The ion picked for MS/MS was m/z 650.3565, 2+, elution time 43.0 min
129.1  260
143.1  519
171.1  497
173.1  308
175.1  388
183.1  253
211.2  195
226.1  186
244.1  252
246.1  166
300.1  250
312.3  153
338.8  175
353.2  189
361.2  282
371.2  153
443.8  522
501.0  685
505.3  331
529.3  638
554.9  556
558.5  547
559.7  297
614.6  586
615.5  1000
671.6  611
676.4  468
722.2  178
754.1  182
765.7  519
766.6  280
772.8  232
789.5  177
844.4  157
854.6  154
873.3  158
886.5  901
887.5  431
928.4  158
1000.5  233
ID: GLENPLFPKER (prob. 0.99)
Share of listed intensity explained: 41% | Bond coverage: 7 of 10
Peak labels: 175.1 (y1 +R), 529.3 (y4 +PKE), 676.4 (y5 +F), 338.8 (y5++), 789.5 (y6 +L), 886.5 (y7 +P), 443.8 (y7++), 1000.5 (y8 +N), 501.0 (y8++), 171.1 (b2 +GL), 300.1 (b3 +E), 143.1 (a2), 887.5 (y7 isotope)

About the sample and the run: Organism of origin: Mus musculus. Sample details: strain: Swiss; material: brain synaptic membrane fraction; time: postnatal day 15; extract: immunoprecipitation, on-bead tryptic digest. Enzyme used for proteolysis: trypsin. Precursors were fragmented using HCD; instrument: Orbitrap Fusion Lumos. Low-resolution MS/MS; allow 0.5 m/z on fragment masses.